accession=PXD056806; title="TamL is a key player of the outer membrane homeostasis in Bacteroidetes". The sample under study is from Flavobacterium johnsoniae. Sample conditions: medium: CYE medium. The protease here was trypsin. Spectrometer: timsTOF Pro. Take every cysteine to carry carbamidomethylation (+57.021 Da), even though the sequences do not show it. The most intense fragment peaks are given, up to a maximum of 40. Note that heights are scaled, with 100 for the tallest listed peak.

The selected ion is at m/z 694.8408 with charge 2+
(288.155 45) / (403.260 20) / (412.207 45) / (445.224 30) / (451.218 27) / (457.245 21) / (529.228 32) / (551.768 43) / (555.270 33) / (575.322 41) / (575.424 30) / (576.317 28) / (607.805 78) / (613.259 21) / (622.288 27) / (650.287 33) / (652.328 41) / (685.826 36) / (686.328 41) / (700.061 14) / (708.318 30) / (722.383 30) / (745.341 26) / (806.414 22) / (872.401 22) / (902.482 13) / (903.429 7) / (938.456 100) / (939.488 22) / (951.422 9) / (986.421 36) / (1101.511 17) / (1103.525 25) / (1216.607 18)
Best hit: SSLYDTFGDKQK, very strong, 99%
Molecular formula: C61H93N15O22; Calculated mass: 1387.6620 Da; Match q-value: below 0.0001; Measured neutral mass: 1387.667 Da
Labelled peaks: 288.16 (b3), 451.22 (b4), 607.81 (y10++), 685.83 (prec-H2O++), 686.33 (prec-NH3++), 722.38 (y6), 938.46 (y8), 1101.51 (y9)